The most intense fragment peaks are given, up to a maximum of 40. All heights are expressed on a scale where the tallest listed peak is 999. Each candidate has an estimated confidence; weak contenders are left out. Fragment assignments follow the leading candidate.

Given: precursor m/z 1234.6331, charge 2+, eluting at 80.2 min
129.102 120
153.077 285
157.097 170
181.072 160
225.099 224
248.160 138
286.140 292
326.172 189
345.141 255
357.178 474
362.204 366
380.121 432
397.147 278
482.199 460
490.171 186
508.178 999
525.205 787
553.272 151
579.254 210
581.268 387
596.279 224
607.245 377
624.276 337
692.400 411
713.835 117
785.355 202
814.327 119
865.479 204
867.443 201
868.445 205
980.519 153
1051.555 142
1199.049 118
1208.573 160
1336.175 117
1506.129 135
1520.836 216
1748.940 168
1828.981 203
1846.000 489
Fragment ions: 129.102 = y1-H2O, 153.077 = a1, 181.072 = b1, 248.160 = y2, 326.172 = internal-PDI, 345.141 = internal-SEQ, 357.178 = internal-EQV, 362.204 = y3, 397.147 = b3, 508.178 = b4-NH3, 525.205 = b4, 596.279 = a5, 607.245 = b5-NH3, 624.276 = b5, 865.479 = y15-H2O²⁺, 867.443 = y7, 868.445 = y7 M+1, 980.519 = y8, 1051.555 = y9
Possible sequences: {"[Carbamyl]-HSEQVPDILQLNAIFNMLNTK": "highly likely"}
Mods: carbamylation on the N-terminus | Formula: C108H174N30O34S | Calculated mass: 2467.2529 Da | Error: -0.5 ppm | Cleavages seen: 9 of 20 | Protein match: Caspase-1 (CASP1, P29466) | Residues: 248-268 | Species: Homo sapiens | Neutral mass: 2467.252 Da | Stretches of unproven order: S2-E3, P6-N12, F15-L18, T20-K21

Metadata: Species of origin: Homo sapiens. Sample details: clinical group: histologically normal; time: adult; material: CD4+ T cells; extract: basic reversed-phase peptide fractionation; method: basic reversed-phase fractionation, LTQ Orbitrap Elite; fraction: 03. Enzyme used for proteolysis: trypsin. Fragmentation type: HCD.